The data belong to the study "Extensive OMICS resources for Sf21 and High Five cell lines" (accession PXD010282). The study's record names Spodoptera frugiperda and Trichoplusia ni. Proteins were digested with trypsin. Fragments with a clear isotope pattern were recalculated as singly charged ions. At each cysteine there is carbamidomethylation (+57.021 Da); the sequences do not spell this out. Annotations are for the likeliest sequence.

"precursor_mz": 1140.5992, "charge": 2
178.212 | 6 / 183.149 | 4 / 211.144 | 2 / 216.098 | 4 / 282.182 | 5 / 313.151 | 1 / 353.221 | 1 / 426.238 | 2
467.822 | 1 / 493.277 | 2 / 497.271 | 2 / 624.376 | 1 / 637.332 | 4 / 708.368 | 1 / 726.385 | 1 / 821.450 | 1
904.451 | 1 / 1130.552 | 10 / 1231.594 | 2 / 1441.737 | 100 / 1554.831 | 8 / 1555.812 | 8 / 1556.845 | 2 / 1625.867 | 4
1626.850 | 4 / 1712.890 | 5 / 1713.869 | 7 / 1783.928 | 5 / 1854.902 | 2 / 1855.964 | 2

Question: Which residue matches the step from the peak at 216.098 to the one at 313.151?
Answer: The gap equals 97.053 and corresponds to proline (P), which has a residue mass of 97.053.

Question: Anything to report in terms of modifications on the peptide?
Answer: Nope.

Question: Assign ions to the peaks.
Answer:
y7+	904.451
y9+ +PE	1130.552
y10+ +T	1231.594
y12+ +PI	1441.737
y13+ +L	1554.831
y14+ +A	1625.867
y15+ +S	1712.890
y16+ +A	1783.928
b2+ +TN	216.098
b3+ +P	313.151
b4+ +I	426.238
b5+ +A	497.271
b8+ +ASA	726.385
b7-H2O+	637.332
b8-H2O+	708.368
b9-H2O+	821.450
int PI-CO	183.149
int PI	211.144
int PIA	282.182
int PIAA	353.221

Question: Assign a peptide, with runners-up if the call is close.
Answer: TNPIAASALPITPELNEEMIR (99%)